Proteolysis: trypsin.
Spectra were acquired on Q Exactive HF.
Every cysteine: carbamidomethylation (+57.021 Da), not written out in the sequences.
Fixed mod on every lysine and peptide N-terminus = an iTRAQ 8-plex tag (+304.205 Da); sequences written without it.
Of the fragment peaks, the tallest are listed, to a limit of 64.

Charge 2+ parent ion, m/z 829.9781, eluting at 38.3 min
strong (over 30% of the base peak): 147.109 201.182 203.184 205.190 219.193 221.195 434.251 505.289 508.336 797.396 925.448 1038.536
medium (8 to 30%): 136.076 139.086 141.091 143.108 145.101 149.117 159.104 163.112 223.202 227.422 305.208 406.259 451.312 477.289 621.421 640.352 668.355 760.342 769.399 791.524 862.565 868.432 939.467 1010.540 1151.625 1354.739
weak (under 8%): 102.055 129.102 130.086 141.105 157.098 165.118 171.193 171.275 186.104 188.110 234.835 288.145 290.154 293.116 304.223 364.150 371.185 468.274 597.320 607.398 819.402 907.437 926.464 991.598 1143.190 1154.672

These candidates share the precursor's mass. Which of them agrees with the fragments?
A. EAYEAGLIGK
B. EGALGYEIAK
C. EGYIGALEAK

The answer is A.

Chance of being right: 0.99
Fragment matches:
| m/z | ion |
|---|---|
| 102.055 | immonium E |
| 136.076 | immonium Y |
| 364.150 | internal AYE |
| 406.259 | a1 |
| 434.251 | b1 |
| 451.312 | y1 |
| 477.289 | a2 |
| 505.289 | b2 |
| 508.336 | y2 |
| 621.421 | y3 |
| 640.352 | a3 |
| 668.355 | b3 |
| 769.399 | a4 |
| 791.524 | y5 |
| 797.396 | b4 |
| 862.565 | y6 |
| 868.432 | b5 |
| 907.437 | b6-H2O |
| 925.448 | b6 |
| 991.598 | y7 |
| 1010.540 | a7 |
| 1038.536 | b7 |
| 1151.625 | b8 |
| 1154.672 | y8 |